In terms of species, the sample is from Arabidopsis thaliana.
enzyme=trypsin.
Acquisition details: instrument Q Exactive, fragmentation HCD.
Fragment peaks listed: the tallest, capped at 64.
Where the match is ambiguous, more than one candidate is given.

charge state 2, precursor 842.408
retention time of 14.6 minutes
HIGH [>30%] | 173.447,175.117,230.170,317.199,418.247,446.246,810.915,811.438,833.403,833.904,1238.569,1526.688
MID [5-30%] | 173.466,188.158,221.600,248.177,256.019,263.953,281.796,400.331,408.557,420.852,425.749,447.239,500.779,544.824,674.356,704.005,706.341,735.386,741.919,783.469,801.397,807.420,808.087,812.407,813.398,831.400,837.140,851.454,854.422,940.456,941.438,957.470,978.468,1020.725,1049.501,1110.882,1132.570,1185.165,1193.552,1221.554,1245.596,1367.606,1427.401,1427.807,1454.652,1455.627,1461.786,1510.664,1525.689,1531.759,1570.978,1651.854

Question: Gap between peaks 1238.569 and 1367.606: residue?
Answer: The peaks are 129.037 apart, matching glutamate (E) with residue mass 129.043.

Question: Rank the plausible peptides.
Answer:
1. (+229.16)-SEPNSSFAGSTSQR: 99%

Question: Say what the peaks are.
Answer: y1 at 175.117; cleaved tag at 230.170; b1 at 317.199; a2 at 418.247; b2 at 446.246; y7 at 706.341; b6-H2O at 813.398; b6 at 831.400; precursor-H2O(2+) at 833.403; precursor-NH3(2+) at 833.904; y9 at 940.456; b7 at 978.468; b8 at 1049.501; b10 at 1193.552; y12-NH3 at 1221.554; y12 at 1238.569; y13 at 1367.606

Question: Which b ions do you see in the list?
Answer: b1, b2, b6, b7, b8 and b10.

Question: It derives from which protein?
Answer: Kinesin-like protein KIN-13A (KIN13A, Q940B8), residues 610 to 623 (shared; other genes: 1).